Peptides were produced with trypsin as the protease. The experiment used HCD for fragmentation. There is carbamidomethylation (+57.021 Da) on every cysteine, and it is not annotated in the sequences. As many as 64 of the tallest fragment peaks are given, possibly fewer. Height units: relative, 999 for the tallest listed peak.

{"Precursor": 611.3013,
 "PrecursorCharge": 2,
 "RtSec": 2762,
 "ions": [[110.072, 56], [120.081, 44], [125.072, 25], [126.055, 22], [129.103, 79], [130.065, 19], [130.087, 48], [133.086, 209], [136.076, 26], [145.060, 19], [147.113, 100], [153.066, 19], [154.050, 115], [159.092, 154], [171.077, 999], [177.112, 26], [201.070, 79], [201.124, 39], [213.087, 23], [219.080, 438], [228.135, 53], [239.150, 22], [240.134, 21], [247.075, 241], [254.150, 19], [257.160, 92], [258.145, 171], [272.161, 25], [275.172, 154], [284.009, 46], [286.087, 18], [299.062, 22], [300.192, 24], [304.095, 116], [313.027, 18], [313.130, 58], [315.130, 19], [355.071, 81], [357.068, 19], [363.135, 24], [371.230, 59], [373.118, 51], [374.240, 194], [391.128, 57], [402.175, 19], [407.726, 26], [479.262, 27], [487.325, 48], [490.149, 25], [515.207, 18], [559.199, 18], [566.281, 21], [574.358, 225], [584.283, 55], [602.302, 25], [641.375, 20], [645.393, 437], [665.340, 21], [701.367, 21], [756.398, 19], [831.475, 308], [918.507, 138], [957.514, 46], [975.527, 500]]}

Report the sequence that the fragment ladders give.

Precursor (2+) at m/z 611.3013: neutral mass 1220.588 Da.

y series (read from the C-terminus; start 19.018, water plus a proton):
y1 147.113: +128.095 = K
y2 275.172: +128.059 = Q
y3 374.240: +99.068 = V
y4 487.325: +113.085 = L/I
y5 574.358: +87.033 = S
y6 645.393: +71.035 = A
y7 831.475: +186.082 = W
y8 918.507: +87.032 = S
y9 975.527: +57.020 = G
MH+ exceeds the last y ion by 246.07, corresponding to a gap, perhaps D + M

Reading the b ions from the N-terminus, with a proton (1.007) as the start:
b2 247.075: +246.068 = a gap, perhaps D + M
b3 304.095: +57.020 = G
b4 391.128: +87.033 = S

Combined: <gap 246.068>GSWASLVQK. These steps give only the mass of each gap. Mass does not tell L from I, so L stands for either.

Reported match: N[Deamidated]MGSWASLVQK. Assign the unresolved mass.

Gap 246.068 -> N[Deamidated]M (246.067)
Peptide mass: 1220.586 Da (calculated).

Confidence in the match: 99%
Peak assignments: y1-H2O 129.103, y1-NH3 130.087, int GS 145.060, y1 147.113, immonium W 159.092, int SL 201.124, a2 219.080, int VQ 228.135, b2 247.075, int ASL-H2O 254.150, y2-H2O 257.160, y2-NH3 258.145, int ASL 272.161, y2 275.172, b3-H2O 286.087, int SLV 300.192, b3 304.095, a4 363.135, int ASLV 371.230, b4-H2O 373.118, y3 374.240, b4 391.128, int GSWA 402.175, y7-NH3²⁺ 407.726, y9-H2O²⁺ 479.262, y4 487.325, b5-H2O 559.199, y5 574.358, precursor-H2O²⁺ 602.302, y6 645.393, y7 831.475, y8 918.507, y9-H2O 957.514, y9 975.527